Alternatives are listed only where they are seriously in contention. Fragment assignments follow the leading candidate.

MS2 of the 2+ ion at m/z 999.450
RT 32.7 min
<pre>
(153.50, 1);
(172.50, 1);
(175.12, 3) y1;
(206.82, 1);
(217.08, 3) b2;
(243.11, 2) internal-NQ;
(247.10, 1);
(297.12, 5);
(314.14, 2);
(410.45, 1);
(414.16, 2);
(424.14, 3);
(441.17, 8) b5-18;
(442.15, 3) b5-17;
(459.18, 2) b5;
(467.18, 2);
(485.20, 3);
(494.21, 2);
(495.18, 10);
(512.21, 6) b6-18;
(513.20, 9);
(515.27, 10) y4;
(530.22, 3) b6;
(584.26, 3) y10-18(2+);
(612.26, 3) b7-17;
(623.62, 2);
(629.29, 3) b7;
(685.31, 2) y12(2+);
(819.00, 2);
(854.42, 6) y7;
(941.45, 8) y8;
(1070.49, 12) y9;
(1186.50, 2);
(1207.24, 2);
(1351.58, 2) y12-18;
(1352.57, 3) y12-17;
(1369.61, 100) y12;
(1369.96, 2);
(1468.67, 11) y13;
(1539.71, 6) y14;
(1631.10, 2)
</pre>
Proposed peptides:
#1 SEGNAAVPSDESPNQPGWR, 0.99
Modifications: none
Share of listed intensity explained: 78%
Bond coverage: 9 of 18
Protein's organism: Phaeodactylum tricornutum

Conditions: Biological source: Phaeodactylum tricornutum. Experimental condition: material: cells. Cleaved with trypsin. The peptides were measured on Q Exactive Plus.